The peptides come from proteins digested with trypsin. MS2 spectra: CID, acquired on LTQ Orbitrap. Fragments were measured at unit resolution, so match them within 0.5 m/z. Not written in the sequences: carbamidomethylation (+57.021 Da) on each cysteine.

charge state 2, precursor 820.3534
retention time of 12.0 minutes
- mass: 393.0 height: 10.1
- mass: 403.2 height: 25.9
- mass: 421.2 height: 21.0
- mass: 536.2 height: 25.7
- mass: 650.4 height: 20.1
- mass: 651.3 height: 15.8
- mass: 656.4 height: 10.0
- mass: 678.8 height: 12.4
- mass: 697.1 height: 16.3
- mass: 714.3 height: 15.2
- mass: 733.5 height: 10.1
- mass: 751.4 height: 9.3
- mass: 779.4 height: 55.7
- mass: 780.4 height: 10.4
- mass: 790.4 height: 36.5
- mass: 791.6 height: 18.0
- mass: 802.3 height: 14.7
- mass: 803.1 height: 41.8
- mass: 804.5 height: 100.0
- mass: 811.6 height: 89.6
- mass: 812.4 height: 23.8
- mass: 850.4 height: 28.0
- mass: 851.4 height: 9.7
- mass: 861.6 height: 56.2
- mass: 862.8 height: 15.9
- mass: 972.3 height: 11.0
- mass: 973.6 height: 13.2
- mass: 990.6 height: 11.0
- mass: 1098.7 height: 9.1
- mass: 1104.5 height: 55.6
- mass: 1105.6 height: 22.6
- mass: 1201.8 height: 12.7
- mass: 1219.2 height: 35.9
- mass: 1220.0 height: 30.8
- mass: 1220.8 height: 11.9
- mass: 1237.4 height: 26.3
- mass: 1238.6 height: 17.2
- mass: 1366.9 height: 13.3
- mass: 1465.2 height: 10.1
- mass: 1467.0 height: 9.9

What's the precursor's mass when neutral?
1638.692 Da [(m/z − 1.00728) × 2].

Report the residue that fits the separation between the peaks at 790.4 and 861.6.
Here the gap is 71.2, a match for alanine (A) with its residue mass of 71.0.

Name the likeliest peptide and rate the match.
1. (-17.03)-QTAHDNEAGSQDEVR 99%

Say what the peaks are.
403.2 y3+ or b4-H2O+, 421.2 b4+, 536.2 b5+, 650.4 b6+, 678.8 y12++, 714.3 y13++, 733.5 y6+, 779.4 b7+, 780.4 b7+ 13C, 790.4 y7+, 791.6 y7+ 13C, 811.6 parent-H2O++, 850.4 b8+, 851.4 b8+ 13C, 861.6 y8+, 990.6 y9+, 1104.5 y10+, 1105.6 y10+ 13C, 1219.2 y11+, 1220.0 y11+ 13C, 1237.4 b12+, 1238.6 b12+ 13C

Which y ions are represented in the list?
y6, y7, y8, y9, y10, y11, y12 and y13.

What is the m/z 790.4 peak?
m/z 790.4, ion y7+, the last 7 residues (GSQDEVR), charge 1+.